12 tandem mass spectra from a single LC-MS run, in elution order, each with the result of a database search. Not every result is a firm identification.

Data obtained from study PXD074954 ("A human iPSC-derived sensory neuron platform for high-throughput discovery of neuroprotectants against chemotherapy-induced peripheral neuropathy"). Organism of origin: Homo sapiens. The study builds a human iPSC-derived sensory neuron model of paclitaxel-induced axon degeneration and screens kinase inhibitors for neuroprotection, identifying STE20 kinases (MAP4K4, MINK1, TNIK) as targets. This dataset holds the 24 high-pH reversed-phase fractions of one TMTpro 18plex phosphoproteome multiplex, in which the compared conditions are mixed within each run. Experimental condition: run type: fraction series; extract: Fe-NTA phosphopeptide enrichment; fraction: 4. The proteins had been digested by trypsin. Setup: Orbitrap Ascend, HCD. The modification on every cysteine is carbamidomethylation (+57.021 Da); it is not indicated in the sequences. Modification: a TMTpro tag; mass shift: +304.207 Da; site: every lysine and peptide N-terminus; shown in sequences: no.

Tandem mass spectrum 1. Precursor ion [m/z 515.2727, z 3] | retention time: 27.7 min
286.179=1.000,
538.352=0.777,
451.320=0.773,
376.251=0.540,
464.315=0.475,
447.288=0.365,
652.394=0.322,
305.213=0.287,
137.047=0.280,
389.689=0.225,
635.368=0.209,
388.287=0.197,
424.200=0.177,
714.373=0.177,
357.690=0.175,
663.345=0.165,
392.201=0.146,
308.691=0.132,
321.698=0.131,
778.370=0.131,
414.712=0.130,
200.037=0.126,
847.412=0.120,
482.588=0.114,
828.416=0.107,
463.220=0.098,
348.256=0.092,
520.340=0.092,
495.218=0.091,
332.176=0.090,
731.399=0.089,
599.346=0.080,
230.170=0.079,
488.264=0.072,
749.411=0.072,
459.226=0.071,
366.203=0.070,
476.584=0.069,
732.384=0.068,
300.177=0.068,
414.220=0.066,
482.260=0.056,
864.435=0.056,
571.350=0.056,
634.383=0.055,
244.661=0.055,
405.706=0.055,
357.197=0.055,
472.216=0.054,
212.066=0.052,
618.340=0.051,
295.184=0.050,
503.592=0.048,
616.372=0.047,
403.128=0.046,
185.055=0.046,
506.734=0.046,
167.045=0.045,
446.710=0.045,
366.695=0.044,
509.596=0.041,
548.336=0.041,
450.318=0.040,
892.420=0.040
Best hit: AAS[-18.0106]M[+15.9949]DNNSK
Conf.: good
Matched intensity: 46%
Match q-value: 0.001
Protein's organism: Homo sapiens
Order taken from the database: S3-M4
Identified fragments: 305.213: cleaved tag, 348.256: a1, 376.251: b1, 403.128: internal-AS[-18.0106]M[+15.9949]D, 447.288: b2, 451.320: y1, 509.596: precursor-NH3 3+, 520.340: y2-H2O, 538.352: y2, 599.346: b4-CH4SO, 634.383: y3-H2O, 635.368: y3-NH3, 652.394: y3, 663.345: b4, 714.373: b5-CH4SO, 749.411: y4-NH3, 778.370: b5, 828.416: b6-CH4SO, 864.435: y5-NH3, 892.420: b6

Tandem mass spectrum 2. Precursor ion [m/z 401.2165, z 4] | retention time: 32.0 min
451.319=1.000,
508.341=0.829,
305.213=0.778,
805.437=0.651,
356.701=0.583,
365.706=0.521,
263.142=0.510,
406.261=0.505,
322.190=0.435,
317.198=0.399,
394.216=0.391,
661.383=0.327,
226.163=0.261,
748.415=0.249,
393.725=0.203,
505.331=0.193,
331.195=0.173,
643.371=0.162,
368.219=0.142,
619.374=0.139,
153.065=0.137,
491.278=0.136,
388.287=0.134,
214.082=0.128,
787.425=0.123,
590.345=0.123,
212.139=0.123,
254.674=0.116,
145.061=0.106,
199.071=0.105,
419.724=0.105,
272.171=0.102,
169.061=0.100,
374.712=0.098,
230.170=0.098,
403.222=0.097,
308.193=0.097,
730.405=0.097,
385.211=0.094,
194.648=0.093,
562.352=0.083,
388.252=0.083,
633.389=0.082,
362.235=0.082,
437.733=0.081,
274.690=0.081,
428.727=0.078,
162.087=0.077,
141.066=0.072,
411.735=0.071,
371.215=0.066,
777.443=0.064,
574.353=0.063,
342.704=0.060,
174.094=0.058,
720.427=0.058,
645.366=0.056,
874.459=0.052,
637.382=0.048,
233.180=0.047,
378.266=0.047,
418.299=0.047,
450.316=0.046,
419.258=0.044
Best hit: TVS[-18.0106]SSGCEGK
Conf.: tentative
Also possible: TVSS[-18.0106]SGCEGK (speculative)
Same sequence; the site is what is uncertain.
Protein's organism: Homo sapiens
Identified fragments (best match): 226.163: y1 2+, 254.674: y2 2+, 305.213: cleaved tag, 378.266: a1, 406.261: b1, 451.319: y1, 505.331: b2, 508.341: y2, 574.353: b3, 619.374: y3-H2O, 633.389: a4, 637.382: y3, 643.371: b4-H2O, 661.383: b4, 730.405: b5-H2O, 748.415: b5, 777.443: a6, 787.425: b6-H2O, 805.437: b6

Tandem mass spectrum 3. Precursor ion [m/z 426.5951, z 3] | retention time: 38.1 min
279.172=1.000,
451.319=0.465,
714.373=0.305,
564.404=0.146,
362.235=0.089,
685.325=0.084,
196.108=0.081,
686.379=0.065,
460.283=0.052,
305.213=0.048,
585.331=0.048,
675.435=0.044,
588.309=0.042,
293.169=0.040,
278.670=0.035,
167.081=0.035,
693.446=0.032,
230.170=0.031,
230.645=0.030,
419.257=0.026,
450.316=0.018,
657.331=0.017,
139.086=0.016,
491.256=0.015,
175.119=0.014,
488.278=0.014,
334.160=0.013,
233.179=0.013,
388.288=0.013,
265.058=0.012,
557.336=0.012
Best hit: GGS[-18.0106]PEIK
Conf.: good
Matched intensity: 49%
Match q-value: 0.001
Order taken from the database: none
Identified fragments: 139.086: internal-S[-18.0106]P-CO, 167.081: internal-S[-18.0106]P, 305.213: cleaved tag, 362.235: b1, 419.257: b2, 451.319: y1, 460.283: a3, 488.278: b3, 557.336: a4, 564.404: y2, 585.331: b4, 675.435: y3-H2O, 686.379: a5, 693.446: y3, 714.373: b5

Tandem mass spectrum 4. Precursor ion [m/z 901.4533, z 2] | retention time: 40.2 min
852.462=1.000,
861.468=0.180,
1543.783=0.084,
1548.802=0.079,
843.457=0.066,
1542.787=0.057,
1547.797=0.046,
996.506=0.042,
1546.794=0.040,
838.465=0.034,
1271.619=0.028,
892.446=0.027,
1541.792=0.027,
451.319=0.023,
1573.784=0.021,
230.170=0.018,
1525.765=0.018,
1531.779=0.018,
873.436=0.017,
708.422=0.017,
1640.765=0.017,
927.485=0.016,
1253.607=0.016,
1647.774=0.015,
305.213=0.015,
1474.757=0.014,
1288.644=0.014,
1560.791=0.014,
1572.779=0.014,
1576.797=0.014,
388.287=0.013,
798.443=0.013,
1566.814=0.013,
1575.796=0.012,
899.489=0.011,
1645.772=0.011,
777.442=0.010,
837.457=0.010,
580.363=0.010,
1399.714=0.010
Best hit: SSYRES[+79.9663]QEK
Conf.: good
Matched intensity: 57%
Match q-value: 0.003
Protein's organism: Homo sapiens
Peptide ends: one end was not made by the enzyme
Order taken from the database: S1-R4
Identified fragments: 305.213: cleaved tag, 451.319: y1, 580.363: y2, 708.422: y3, 777.442: y4-H3PO4, 798.443: b4, 852.462: precursor-H3PO4 2+, 892.446: precursor-H2O 2+, 899.489: a5, 927.485: b5, 996.506: b6-H3PO4, 1253.607: b8-H3PO4

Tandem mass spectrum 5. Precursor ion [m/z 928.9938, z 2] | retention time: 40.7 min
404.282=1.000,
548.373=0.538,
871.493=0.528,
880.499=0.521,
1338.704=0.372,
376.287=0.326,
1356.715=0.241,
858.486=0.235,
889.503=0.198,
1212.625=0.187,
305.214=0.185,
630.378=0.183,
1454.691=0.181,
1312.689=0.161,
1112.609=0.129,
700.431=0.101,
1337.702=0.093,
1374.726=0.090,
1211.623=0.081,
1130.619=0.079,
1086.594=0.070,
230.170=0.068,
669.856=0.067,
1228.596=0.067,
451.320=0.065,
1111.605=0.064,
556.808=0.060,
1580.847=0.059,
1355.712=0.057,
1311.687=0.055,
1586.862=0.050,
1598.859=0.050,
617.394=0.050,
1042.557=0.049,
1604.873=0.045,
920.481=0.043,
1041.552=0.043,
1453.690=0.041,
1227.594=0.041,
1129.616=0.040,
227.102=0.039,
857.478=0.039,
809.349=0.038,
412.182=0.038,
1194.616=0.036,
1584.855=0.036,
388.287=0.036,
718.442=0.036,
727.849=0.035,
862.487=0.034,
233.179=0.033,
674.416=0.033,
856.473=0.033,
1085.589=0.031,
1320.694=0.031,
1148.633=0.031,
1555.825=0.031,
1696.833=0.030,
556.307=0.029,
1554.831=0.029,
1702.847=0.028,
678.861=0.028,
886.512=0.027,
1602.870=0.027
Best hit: VPEPEGQTS[+79.9663]PK
Conf.: good
Matched intensity: 39%
Protein's organism: Homo sapiens
Order taken from the database: P2-E3, P4-E5, G6-Q7, T8-S9
Identified fragments: 305.214: cleaved tag, 376.287: a1, 404.282: b1, 412.182: internal-PEGQ, 451.320: y1, 548.373: y2, 617.394: y3-H3PO4, 630.378: b3, 718.442: y4-H3PO4, 856.473: b5, 920.481: precursor-NH3 2+, 1041.552: b7, 1042.557: b7 M+1, 1129.616: y8-H3PO4, 1211.623: b9-H3PO4, 1227.594: y8, 1355.712: y10-H3PO4, 1453.690: y10

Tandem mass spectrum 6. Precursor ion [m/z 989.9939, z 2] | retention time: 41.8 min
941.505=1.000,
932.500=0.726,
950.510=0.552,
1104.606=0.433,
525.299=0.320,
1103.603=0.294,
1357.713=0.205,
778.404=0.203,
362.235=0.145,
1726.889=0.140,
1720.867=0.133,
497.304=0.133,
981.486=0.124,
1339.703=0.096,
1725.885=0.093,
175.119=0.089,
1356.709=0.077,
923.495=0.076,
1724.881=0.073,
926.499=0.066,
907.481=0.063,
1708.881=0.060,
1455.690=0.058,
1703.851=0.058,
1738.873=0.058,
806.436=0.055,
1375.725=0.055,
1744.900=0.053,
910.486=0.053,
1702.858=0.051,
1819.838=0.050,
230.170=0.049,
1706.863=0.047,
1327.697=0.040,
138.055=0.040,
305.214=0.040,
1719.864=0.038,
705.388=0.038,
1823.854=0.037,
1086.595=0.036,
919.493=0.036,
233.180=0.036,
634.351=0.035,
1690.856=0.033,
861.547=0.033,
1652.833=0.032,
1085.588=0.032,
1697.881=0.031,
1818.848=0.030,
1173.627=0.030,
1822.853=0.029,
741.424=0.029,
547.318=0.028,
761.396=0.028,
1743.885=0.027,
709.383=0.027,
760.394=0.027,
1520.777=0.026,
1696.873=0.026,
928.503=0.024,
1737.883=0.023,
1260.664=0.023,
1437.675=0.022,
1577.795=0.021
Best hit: GYPSS[+79.9663]PVTTASGTTLR
Conf.: firm
Matched intensity: 27%
Protein's organism: Homo sapiens
Peptide ends: one end was not made by the enzyme
Order taken from the database: P3-S4, P6-V7, G12-L15
Identified fragments: 175.119: y1, 305.214: cleaved tag, 362.235: b1, 497.304: a2, 525.299: b2, 547.318: y5, 634.351: y6, 705.388: y7, 709.383: b4, 760.394: y15-H3PO4 2+, 778.404: b5-H3PO4, 806.436: y8, 907.481: y9, 981.486: precursor-NH3 2+, 1085.588: y11-H2O, 1086.595: y11-H2O M+1, 1103.603: y11, 1356.709: y14-H3PO4

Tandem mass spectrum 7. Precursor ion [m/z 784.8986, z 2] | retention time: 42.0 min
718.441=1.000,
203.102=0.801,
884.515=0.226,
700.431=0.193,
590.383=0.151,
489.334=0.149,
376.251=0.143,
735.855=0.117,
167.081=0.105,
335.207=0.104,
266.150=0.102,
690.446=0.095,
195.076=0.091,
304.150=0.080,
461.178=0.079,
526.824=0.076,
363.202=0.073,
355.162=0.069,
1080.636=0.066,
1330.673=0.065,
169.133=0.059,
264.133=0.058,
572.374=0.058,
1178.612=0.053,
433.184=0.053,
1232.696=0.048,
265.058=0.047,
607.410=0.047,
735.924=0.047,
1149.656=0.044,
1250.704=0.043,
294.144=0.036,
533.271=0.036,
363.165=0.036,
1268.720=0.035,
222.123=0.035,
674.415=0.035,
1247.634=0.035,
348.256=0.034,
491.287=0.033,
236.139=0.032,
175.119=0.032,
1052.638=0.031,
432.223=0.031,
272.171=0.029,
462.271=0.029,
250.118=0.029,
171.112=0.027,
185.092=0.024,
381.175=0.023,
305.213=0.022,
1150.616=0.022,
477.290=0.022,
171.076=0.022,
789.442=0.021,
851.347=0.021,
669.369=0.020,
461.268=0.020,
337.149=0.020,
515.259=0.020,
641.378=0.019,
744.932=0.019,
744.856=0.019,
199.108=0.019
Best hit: ALTQPS[+79.9663]PVSTPS
Conf.: firm
Matched intensity: 65%
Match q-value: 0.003
Protein's organism: Homo sapiens
Peptide ends: one end was not made by the enzyme
Order taken from the database: P5-V8, P11-S12
Identified fragments: 171.112: internal-TP-CO, 185.092: y2-H2O, 199.108: internal-TP, 203.102: y2, 265.058: internal-PS[+79.9663], 304.150: y3, 305.213: cleaved tag, 348.256: a1, 376.251: b1, 461.178: internal-PS[+79.9663]PV, 489.334: b2, 572.374: b3-H2O, 590.383: b3, 690.446: a4, 700.431: b4-H2O, 718.441: b4, 851.347: y8, 884.515: b6-H3PO4, 1080.636: b8-H3PO4, 1150.616: a8, 1178.612: b8, 1247.634: b9-H2O, 1268.720: b10-H3PO4

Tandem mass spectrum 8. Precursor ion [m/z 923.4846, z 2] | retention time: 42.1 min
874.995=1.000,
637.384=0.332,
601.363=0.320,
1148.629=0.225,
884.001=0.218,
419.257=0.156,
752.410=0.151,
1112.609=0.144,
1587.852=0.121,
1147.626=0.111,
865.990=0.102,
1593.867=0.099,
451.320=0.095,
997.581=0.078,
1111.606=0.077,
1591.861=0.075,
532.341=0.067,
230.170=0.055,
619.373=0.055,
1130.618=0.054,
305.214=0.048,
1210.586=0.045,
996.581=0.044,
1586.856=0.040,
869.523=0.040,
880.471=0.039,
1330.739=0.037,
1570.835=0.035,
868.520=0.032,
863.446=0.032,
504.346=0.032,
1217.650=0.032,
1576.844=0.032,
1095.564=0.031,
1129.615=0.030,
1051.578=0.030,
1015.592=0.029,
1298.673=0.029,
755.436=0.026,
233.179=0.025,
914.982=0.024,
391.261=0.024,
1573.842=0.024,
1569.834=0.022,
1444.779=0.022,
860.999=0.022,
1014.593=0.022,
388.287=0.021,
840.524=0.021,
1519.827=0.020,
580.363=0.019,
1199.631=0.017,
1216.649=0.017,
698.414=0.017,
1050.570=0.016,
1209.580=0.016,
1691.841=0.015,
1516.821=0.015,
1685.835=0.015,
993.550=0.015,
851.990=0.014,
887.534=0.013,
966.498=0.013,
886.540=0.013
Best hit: NIS[+79.9663]PGLQN[+0.9840]GEK
Conf.: good
Matched intensity: 38%
Protein's organism: Homo sapiens
Order taken from the database: none
Identified fragments: 305.214: cleaved tag, 391.261: a1, 419.257: b1, 451.320: y1, 504.346: a2, 532.341: b2, 580.363: y2, 601.363: b3-H3PO4, 619.373: y3-H2O, 637.384: y3, 698.414: b4-H3PO4, 752.410: y4, 755.436: b5-H3PO4, 863.446: y5-NH3, 868.520: b6-H3PO4, 880.471: y5, 966.498: b6, 993.550: y6, 996.581: b7-H3PO4, 1050.570: y7, 1111.606: b8-H3PO4, 1129.615: y8-H2O, 1147.626: y8, 1209.580: b8, 1216.649: y9-H3PO4

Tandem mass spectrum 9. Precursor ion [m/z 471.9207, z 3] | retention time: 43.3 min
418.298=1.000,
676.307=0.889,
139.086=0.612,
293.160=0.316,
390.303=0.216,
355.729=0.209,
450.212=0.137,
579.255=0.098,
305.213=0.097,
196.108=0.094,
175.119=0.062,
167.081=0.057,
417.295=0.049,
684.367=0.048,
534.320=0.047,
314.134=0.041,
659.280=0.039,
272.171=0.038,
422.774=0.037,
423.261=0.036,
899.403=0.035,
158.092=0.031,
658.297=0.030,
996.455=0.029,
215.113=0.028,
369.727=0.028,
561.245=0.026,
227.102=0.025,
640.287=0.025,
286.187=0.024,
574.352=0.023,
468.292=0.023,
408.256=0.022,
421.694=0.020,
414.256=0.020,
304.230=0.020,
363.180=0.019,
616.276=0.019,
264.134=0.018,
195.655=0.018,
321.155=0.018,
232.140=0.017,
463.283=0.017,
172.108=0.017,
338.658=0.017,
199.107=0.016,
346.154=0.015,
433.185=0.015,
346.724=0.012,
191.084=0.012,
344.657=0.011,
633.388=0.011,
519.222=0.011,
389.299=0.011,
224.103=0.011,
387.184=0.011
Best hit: IPGS[-18.0106]PPESMGR
Conf.: good
Matched intensity: 75%
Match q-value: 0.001
Protein's organism: Homo sapiens
Order taken from the database: none
Identified fragments: 139.086: internal-S[-18.0106]P-CO, 158.092: y1-NH3, 167.081: internal-S[-18.0106]P, 175.119: y1, 199.107: internal-PE-CO, 215.113: y2-NH3, 224.103: internal-PGS[-18.0106], 227.102: internal-PE, 232.140: y2, 264.134: internal-S[-18.0106]PP, 305.213: cleaved tag, 314.134: internal-PES, 321.155: internal-PGS[-18.0106]P, 338.658: y6 2+, 346.154: y3-NH3, 363.180: y3, 387.184: y7 2+, 390.303: a1, 418.298: b1, 421.694: y8 2+, 433.185: y4-NH3, 450.212: y4, 561.245: y5-H2O, 579.255: y5, 658.297: y6-H2O, 659.280: y6-NH3, 676.307: y6, 899.403: y9, 996.455: y10

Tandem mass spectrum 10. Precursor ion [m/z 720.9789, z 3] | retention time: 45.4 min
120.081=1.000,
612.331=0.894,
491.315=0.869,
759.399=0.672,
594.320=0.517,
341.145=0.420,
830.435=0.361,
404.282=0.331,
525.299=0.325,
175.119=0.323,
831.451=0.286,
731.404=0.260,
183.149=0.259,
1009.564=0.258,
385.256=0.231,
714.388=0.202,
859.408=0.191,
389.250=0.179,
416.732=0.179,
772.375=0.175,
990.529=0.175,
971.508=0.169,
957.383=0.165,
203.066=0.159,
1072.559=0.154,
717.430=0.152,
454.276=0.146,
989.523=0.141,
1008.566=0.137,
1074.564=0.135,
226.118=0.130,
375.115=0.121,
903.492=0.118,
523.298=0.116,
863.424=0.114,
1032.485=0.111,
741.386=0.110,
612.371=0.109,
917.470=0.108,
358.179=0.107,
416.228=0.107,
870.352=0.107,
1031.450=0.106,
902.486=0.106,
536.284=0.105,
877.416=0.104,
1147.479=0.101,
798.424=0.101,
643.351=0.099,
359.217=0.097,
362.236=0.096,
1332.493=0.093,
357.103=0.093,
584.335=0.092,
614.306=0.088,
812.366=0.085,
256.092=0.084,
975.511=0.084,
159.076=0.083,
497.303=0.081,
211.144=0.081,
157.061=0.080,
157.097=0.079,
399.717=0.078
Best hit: GYSFASDGDSGTCS[+79.9663]PLR
Conf.: firm
Matched intensity: 54%
Protein's organism: Homo sapiens
Peptide ends: one end was not made by the enzyme
Order taken from the database: G8-D9, G11-S14, P15-L16
Identified fragments: 120.081: imm(F), 159.076: internal-AS, 175.119: y1, 183.149: internal-PL-CO, 203.066: internal-SD, 211.144: internal-PL, 358.179: y6-H3PO4 2+, 362.236: b1, 375.115: internal-SDGD, 385.256: y3, 454.276: y4-H3PO4, 497.303: a2, 525.299: b2, 584.335: a3, 594.320: b3-H2O, 612.331: b3, 614.306: y5-H3PO4, 731.404: a4, 741.386: b4-H2O, 759.399: b4, 772.375: y7-H3PO4, 830.435: b5, 859.408: y8-H3PO4, 870.352: y7, 917.470: b6, 957.383: y8, 1031.450: y10-H3PO4, 1032.485: b7

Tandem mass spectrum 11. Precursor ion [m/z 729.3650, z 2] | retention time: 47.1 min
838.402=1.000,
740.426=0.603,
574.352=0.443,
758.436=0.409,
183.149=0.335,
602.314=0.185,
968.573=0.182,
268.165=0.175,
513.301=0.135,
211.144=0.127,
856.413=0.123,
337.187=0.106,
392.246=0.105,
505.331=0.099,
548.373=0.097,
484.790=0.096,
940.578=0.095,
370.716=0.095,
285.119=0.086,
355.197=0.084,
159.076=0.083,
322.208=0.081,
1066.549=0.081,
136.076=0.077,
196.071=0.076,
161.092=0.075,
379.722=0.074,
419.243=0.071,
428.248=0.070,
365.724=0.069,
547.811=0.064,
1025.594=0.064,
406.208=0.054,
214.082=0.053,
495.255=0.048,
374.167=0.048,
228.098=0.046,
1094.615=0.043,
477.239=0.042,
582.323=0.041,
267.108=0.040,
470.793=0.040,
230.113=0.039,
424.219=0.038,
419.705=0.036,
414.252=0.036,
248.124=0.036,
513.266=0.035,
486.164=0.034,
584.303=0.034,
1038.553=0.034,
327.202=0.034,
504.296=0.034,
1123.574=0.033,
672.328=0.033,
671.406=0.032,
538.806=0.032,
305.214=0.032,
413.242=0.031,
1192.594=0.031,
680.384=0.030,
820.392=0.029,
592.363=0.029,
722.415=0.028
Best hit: SLS[+79.9663]PSPLGSSAA
Conf.: firm
Matched intensity: 59%
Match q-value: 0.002
Protein's organism: Homo sapiens
Peptide ends: one end was not made by the enzyme
Order taken from the database: P4-S5, P6-L7
Identified fragments: 159.076: internal-SA, 161.092: y2, 183.149: internal-PL-CO, 211.144: internal-PL, 230.113: y3-H2O, 248.124: y3, 268.165: internal-PLG, 305.214: cleaved tag, 355.197: internal-SPLG, 374.167: y5-H2O, 392.246: b1, 505.331: b2, 513.266: internal-PLGSSA, 574.352: b3-H3PO4, 584.303: y7-H2O, 602.314: y7, 671.406: b4-H3PO4, 672.328: b3, 758.436: b5-H3PO4, 838.402: b5-H2O, 856.413: b5, 968.573: b7-H3PO4, 1025.594: b8-H3PO4, 1038.553: a7, 1066.549: b7, 1123.574: b8, 1192.594: b9-H2O

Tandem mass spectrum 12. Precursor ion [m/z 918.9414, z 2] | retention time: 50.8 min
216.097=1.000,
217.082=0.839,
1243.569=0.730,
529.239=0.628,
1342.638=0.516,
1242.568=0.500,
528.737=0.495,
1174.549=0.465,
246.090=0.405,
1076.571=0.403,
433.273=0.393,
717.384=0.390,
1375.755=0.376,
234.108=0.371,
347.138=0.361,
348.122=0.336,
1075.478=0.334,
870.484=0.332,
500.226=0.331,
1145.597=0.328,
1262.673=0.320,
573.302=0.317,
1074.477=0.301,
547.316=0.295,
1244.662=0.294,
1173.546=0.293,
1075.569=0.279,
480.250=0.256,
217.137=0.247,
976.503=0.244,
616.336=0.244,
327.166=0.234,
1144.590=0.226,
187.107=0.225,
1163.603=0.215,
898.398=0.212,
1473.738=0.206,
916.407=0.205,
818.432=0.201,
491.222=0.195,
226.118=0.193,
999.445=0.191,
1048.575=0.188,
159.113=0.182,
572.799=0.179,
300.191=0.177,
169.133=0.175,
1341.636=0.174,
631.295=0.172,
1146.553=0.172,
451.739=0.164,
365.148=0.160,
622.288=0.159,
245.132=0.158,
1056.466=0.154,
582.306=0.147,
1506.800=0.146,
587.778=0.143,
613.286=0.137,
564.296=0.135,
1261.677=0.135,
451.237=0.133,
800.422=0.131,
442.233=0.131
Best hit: QNS[+79.9663]TTTGVSVIMNT
Conf.: good
Also possible: QNST[+79.9663]TTGVSVIMNT (speculative)
Same sequence; the site is what is uncertain.
Matched intensity: 53%
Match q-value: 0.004
Protein's organism: Homo sapiens
Peptide ends: one end was not made by the enzyme
Order taken from the database: S3-T5, T6-G7, S9-I11, N13-T14
Identified fragments (best match): 159.113: internal-VS-CO, 187.107: internal-VS, 216.097: y2-H2O, 217.082: y2-NH3, 217.137: internal-IM-CO, 234.108: y2, 245.132: internal-IM, 246.090: internal-MN, 300.191: internal-SVI, 347.138: y3-H2O, 348.122: y3-NH3, 365.148: y3, 433.273: b1, 547.316: b2, 616.336: b3-H3PO4, 717.384: b4-H3PO4, 818.432: b5-H3PO4, 898.398: b5-H2O, 916.407: b5, 976.503: b7-H3PO4, 999.445: b6-H2O, 1056.466: b7-H2O, 1074.477: b7, 1075.478: b7 M+1, 1075.569: b8-H3PO4, 1173.546: b8, 1242.568: b9-H2O, 1243.569: b9-H2O M+1, 1261.677: b10-H3PO4, 1341.636: b10-H2O